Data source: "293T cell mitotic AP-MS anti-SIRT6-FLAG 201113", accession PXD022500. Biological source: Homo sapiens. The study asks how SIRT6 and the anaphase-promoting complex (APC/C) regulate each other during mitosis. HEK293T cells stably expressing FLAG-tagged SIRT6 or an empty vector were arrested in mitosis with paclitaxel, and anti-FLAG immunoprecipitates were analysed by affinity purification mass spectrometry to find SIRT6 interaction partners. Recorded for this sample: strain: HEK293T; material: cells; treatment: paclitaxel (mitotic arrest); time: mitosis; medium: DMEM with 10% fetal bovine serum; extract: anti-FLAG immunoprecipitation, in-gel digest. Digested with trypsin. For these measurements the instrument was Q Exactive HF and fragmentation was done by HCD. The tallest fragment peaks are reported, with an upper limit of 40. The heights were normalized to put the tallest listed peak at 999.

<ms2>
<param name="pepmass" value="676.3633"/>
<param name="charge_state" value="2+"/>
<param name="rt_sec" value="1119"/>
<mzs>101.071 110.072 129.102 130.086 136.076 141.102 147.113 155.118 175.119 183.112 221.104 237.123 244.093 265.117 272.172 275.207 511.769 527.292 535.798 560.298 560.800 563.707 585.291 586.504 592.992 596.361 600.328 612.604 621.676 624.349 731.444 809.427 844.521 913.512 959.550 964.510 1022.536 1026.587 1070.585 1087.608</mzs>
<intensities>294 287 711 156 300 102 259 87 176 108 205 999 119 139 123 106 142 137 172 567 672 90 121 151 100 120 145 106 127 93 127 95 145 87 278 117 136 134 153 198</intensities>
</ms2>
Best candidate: TYQDIQNTIKK
Reliability: 0.99
Next best: nothing close
Formula: C59H98N16O20
Monoisotopic mass: 1350.7143 Da
Mass error: -1.7 ppm
Backbone bonds with an ion: 6 of 10
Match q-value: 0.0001
Neutral mass: 1350.712 Da
Fragment matches: y1+ (147.113), y2+ (275.207), y6+ (731.444), y7+ (844.521), y8+ (959.550), y9+ (1087.608), b2+ (265.117), y1-H2O+ (129.102), y1-NH3+ (130.086), y9-NH3+ (1070.585), y9-NH3++ (535.798), a2+ (237.123), imm. Q (101.071), imm. Y (136.076)